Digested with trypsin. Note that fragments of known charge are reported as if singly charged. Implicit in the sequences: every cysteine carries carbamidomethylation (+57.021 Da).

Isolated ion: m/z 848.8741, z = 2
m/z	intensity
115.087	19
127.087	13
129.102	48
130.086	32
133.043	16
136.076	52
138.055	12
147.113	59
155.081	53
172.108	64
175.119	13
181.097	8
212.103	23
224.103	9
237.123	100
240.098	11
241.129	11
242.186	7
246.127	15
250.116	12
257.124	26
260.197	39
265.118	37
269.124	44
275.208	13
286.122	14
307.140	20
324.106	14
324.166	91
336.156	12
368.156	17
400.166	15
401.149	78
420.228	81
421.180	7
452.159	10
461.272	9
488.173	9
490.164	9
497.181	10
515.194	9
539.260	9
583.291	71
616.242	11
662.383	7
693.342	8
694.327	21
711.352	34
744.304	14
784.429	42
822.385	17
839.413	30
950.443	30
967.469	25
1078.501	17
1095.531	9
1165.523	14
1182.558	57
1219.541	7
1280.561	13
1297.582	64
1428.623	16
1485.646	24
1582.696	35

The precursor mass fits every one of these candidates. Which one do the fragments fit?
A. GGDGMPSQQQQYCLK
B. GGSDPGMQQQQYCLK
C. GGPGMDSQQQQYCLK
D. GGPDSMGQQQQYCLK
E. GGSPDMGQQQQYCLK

The peptide is GGPGMDSQQQQYCLK (C). Matched fragment ions of the b and y series: 11 for A, 9 for B, 17 for C, 11 for D and 9 for E.

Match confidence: 0.99
Annotation: int. GP-28 (127.087); y1-18 (129.102); y1-17 (130.086); imm(C(cam)) (133.043); imm(Y) (136.076); y1 (147.113); int. GP (155.081); b3 (212.103); a4 (241.129); y2-18 (242.186); int. QQ (257.124); y2 (260.197); b4 (269.124); int. PGM (286.122); b5 (400.166); int. PGMD (401.149); y3 (420.228); int. QYC (452.159); b6-18 (497.181); b6 (515.194); y4 (583.291); int. PGMDSQ (616.242); y5-17 (694.327); y5 (711.352); y6-17 (822.385); y6 (839.413); y7-17 (950.443); y7 (967.469); y8-17 (1078.501); y8 (1095.531); y9-17 (1165.523); y9 (1182.558); y10-17 (1280.561); y10 (1297.582); y11 (1428.623); y12 (1485.646); y13 (1582.696)